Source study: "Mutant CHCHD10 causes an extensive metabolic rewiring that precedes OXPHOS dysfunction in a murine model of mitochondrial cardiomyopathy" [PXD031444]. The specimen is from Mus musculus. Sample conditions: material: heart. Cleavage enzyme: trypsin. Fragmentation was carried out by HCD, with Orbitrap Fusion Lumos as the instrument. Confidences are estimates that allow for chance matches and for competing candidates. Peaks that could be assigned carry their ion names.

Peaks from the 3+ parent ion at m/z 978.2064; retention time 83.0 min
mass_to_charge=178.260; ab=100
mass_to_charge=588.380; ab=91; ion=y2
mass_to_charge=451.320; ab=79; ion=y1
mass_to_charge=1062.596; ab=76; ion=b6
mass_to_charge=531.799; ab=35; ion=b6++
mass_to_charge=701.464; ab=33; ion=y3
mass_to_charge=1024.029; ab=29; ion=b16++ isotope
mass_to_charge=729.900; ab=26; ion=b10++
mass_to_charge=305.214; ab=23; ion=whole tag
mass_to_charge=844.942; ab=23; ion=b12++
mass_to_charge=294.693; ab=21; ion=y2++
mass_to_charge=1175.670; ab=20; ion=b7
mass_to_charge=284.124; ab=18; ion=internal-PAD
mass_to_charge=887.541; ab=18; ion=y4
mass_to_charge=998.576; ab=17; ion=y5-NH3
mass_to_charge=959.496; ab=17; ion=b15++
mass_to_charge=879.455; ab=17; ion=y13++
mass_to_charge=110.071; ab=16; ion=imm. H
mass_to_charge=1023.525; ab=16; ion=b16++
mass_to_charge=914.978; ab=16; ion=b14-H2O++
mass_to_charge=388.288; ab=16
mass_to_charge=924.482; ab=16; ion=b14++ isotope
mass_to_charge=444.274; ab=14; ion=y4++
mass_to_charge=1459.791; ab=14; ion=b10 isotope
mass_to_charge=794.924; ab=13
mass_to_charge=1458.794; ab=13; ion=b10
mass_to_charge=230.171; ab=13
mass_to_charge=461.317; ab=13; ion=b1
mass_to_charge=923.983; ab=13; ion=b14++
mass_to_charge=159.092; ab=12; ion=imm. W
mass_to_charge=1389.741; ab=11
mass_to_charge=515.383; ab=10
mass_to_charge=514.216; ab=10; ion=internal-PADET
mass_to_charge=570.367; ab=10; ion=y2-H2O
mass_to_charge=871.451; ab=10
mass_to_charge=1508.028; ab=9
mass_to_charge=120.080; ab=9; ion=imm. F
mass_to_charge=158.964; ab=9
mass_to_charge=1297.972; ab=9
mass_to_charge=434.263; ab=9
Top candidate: (+304.21)-RFPLEDIPADETSAAQWLHK(+304.21)
P(correct): 0.90
Monoisotopic mass: 2931.5740 Da | Bonds covered: 11 of 19 | Protein's organism: Mus musculus | Measured neutral mass: 2931.597 Da | Order not shown by the fragments: F2-D6, P8-D10, E11-T12, S13-A14